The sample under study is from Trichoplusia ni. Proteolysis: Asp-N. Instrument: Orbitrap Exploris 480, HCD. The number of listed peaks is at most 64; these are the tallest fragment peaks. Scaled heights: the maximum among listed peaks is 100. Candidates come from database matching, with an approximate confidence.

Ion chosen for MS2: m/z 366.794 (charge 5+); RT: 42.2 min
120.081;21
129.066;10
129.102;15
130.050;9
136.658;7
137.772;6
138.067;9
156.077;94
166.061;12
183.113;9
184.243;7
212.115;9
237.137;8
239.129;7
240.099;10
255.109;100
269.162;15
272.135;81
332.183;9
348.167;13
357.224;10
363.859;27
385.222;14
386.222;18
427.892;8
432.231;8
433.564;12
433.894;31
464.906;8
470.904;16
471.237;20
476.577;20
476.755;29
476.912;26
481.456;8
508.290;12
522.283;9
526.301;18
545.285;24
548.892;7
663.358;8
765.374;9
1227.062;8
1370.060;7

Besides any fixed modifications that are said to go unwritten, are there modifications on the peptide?
Negative.

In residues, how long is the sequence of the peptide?
Length: 15 residues.

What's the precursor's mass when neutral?
With 1.00728 as the proton mass, (m/z − 1.00728) × 5 = 1828.934 Da.

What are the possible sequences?
DRIEQVHFAAHEKLH [firm]

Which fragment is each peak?
imm(F) at 120.081, y1-H2O at 138.067, y1 at 156.077, int VH at 237.137, b2-NH3 at 255.109, y2 at 269.162, b2 at 272.135, y5++ at 332.183, a3 at 357.224, y9+++ at 363.859, b3 at 385.222, y8++ at 476.755, y4-H2O at 508.290, y4 at 526.301, y9++ at 545.285, y5 at 663.358